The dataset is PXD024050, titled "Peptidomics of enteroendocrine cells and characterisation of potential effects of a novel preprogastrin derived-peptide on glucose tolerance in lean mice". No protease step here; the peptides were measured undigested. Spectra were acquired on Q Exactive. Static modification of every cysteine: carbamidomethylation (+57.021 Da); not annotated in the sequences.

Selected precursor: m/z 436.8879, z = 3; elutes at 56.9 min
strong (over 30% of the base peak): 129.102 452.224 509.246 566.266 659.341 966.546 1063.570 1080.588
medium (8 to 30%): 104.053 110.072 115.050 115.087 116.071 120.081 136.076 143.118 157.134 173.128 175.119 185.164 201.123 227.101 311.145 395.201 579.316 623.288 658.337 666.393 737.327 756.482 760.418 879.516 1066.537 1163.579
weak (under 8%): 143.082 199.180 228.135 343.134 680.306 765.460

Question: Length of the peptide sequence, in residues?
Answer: Residue count: 15.

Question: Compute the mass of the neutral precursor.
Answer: The calculation (m/z − 1.00728) × 3 returns 1307.642 Da.

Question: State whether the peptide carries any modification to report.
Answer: The answer is no.

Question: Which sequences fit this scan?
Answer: VKMAAAGGGGGGGRY (99%)

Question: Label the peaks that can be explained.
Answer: 104.053 -> imm M, 136.076 -> imm Y, 395.201 -> y3, 452.224 -> y4, 509.246 -> y5, 566.266 -> y6, 623.288 -> y7, 680.306 -> y8, 737.327 -> y9

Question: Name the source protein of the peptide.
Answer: Heterogeneous nuclear ribonucleoprotein L (Hnrnpl, Q8R081), residues 33 to 47.

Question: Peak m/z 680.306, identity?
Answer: m/z 680.306 = y8; the last 8 residues (GGGGGGRY), charge 1+.

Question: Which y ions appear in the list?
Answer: y3, y4, y5, y6, y7, y8 and y9.

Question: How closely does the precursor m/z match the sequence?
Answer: The calculated m/z comes out at 436.8874, for an error of +1.1 ppm.